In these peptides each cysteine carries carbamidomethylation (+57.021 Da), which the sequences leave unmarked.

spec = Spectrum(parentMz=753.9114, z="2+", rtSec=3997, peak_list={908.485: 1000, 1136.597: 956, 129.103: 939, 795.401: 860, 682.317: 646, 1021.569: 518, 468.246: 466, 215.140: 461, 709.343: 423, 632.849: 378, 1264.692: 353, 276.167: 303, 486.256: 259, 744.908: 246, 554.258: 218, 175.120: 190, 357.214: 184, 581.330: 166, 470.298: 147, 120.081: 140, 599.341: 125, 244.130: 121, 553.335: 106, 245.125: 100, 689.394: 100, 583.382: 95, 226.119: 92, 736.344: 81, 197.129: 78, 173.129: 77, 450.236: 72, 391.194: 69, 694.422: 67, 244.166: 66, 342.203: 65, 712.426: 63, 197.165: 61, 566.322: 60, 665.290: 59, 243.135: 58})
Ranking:
#1 EIKDILIQYDRT (confidence 0.99)
PTMs: none; Formula: C67H111N17O22; Error: -0.5 ppm; Protein's organism: Homo sapiens; Precursor neutral mass: 1505.808 Da; Order taken from the database: R11-T12
Peaks accounted for: 276.167 y2 | 391.194 y3 | 554.258 y4 | 682.317 y5 | 795.401 y6 | 908.485 y7 | 1021.569 y8 | 1136.597 y9 | 1264.692 y10 | 632.849 y10^2+ | 689.394 y11^2+ | 243.135 b2 | 486.256 b4 | 599.341 b5 | 712.426 b6 | 665.290 y5-NH3 | 468.246 b4-H2O | 581.330 b5-H2O | 694.422 b6-H2O | 215.140 a2 | 744.908 prec-H2O^2+ | 244.130 int(KD) | 342.203 int(DIL) | 357.214 int(IKD) | 470.298 int(IKDI)

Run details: Sample from Homo sapiens. Sample details: clinical group: histologically normal; time: fetal; material: liver; extract: basic reversed-phase peptide fractionation; method: basic reversed-phase fractionation, LTQ Orbitrap Elite; fraction: 11. The technique used to fragment the peptides was HCD.